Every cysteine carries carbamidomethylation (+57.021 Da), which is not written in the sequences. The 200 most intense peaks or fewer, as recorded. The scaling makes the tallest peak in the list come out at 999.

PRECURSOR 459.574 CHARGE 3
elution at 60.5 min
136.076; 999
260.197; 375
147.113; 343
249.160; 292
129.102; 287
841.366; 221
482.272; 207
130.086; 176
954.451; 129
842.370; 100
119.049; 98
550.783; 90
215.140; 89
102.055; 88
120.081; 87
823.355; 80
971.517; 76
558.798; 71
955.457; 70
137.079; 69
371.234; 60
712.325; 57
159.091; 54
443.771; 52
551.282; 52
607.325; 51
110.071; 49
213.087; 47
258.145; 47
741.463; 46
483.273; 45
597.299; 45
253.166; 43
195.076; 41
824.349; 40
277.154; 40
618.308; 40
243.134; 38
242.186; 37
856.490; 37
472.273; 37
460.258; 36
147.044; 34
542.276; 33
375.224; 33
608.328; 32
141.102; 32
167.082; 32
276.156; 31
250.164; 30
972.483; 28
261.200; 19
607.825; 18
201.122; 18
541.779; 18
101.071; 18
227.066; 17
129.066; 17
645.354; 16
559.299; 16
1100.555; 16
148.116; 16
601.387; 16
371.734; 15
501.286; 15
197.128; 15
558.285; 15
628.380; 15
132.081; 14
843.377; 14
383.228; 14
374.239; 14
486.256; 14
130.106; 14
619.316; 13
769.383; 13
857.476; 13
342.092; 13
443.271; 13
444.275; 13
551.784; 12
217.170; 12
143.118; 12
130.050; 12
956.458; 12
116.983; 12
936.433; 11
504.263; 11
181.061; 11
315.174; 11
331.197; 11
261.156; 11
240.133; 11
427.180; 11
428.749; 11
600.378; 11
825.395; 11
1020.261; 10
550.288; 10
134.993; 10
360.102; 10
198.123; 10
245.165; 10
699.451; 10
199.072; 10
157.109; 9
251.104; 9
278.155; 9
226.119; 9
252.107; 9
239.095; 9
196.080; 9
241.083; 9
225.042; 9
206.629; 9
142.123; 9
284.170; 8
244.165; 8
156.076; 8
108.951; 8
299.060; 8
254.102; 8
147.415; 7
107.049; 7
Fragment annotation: imm(E) at 102.055; y1-H2O at 129.102; y1-NH3 at 130.086; y1-H2O isotope at 130.106; imm(Y) at 136.076; imm(Y) isotope at 137.079; y1 at 147.113; y1 isotope at 148.116; internal-PD at 213.087; internal-LE-CO at 215.140; y2-H2O at 242.186; internal-LE at 243.134; a2 at 249.160; a2 isotope at 250.164; y2 at 260.197; y2 isotope at 261.200; b2 at 277.154; b2 isotope at 278.155; internal-EDD-H2O at 342.092; internal-EDD at 360.102; y6++ at 371.234; y6++ isotope at 371.734; y3 at 375.224; y7++ at 428.749; y4 at 472.273; internal-DIRP at 482.272; internal-DIRP isotope at 483.273; y9-H2O++ at 541.779; y9++ at 550.783; y9++ isotope at 551.282; y9++ 2nd isotope at 551.784; y10++ at 607.325; y10++ isotope at 607.825; y5 at 628.380; y6 at 741.463; y7 at 856.490; y8 at 971.517; y9 at 1100.555
Top hit: YLEDDIRPDIK, probability 0.99
Mods: none | Calculated mass: 1375.6983 Da | Bond coverage: 10 of 10 | Protein match: Stearoyl-CoA desaturase (SCD, O00767) | Residues: 41-51 | Protein's organism: Homo sapiens | Residues the ladder does not order: none

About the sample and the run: The sample originates from Homo sapiens. Sample details: method: Q Exactive, LC-MS/MS. Fragmentation used: HCD.